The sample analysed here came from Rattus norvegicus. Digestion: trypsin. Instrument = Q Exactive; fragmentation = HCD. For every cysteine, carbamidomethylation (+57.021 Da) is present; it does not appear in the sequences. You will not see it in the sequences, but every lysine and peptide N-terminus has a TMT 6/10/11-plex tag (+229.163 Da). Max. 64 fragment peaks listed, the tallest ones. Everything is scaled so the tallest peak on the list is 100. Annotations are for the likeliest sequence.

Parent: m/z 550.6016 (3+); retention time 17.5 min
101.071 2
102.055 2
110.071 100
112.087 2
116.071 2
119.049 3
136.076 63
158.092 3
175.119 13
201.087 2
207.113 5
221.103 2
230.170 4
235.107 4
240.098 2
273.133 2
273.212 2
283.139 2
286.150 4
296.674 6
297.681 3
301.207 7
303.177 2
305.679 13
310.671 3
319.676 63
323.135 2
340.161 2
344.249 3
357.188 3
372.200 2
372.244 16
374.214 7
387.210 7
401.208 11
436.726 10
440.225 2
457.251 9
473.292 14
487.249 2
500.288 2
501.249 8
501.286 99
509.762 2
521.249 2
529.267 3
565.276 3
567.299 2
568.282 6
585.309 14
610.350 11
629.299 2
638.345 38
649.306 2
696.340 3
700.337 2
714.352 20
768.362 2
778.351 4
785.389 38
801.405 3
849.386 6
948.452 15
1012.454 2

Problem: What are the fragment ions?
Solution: {"175.119": "y1 +R", "303.177": "y2 +Q", "374.214": "y3 +A", "521.249": "y4 +M[+15.9949]", "649.306": "y5 +Q", "778.351": "y6 +E", "849.386": "y7 +A", "1012.454": "y8 +Y", "301.207": "b1 +A", "372.244": "b2 +A", "501.286": "b3 +E", "638.345": "b4 +H", "319.676": "b4++", "801.405": "b5 +Y", "401.208": "b5++", "436.726": "b6++ +A", "501.249": "b7++ +E", "565.276": "b8++ +Q", "158.092": "y1-NH3", "286.150": "y2-NH3", "357.188": "y3-NH3", "457.251": "y4-CH4SO", "585.309": "y5-CH4SO", "714.352": "y6-CH4SO", "785.389": "y7-CH4SO", "948.452": "y8-CH4SO", "310.671": "b4-H2O++", "273.212": "a1", "344.249": "a2", "473.292": "a3", "610.350": "a4", "529.267": "prec-CH4SO+++", "201.087": "internal AE", "207.113": "internal YA-CO", "235.107": "internal YA", "101.071": "imm(Q)", "102.055": "imm(E)", "110.071": "imm(H)", "112.087": "imm(R-NH3)", "136.076": "imm(Y)", "230.170": "cleaved tag"}

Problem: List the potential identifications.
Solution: AAEHYAEQM[+15.9949]AQR (high)

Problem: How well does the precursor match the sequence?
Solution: Referenced to the computed m/z of 550.6016, the error is 0.0 ppm.

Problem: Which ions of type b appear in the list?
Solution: b1, b2, b3, b4, b5, b6, b7 and b8.